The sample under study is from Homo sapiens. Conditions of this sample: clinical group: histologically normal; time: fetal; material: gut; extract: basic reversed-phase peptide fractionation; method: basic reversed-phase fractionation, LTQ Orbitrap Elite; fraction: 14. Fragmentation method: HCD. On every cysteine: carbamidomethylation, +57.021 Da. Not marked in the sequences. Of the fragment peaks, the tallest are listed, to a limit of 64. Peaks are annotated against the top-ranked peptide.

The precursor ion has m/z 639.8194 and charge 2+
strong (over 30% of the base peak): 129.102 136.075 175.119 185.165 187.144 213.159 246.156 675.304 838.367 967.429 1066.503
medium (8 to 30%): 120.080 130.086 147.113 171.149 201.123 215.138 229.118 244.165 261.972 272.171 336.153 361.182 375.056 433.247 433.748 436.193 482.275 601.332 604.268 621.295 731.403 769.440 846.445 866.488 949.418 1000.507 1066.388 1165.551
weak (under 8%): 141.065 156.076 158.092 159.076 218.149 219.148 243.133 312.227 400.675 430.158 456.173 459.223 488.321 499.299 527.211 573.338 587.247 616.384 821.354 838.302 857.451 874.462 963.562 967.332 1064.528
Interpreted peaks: 136.075 Imm-Y | 158.092 y1-17 | 175.119 y1 | 185.165 a2 | 201.123 int VE-28 | 213.159 b2 | 229.118 int VE | 246.156 y2 | 312.227 b3 | 361.182 y3 | 430.158 int ANED | 587.247 y5-17 | 604.268 y5 | 675.304 y6 | 838.367 y7 | 1165.551 y10
ID: LVVEYANEDAR
P(correct): 0.99
Intensity explained: 47%
Bonds covered: 9 of 10
Protein match: Laminin subunit alpha-5 (LAMA5, O15230)
Species: Homo sapiens
Neutral mass: 1277.624 Da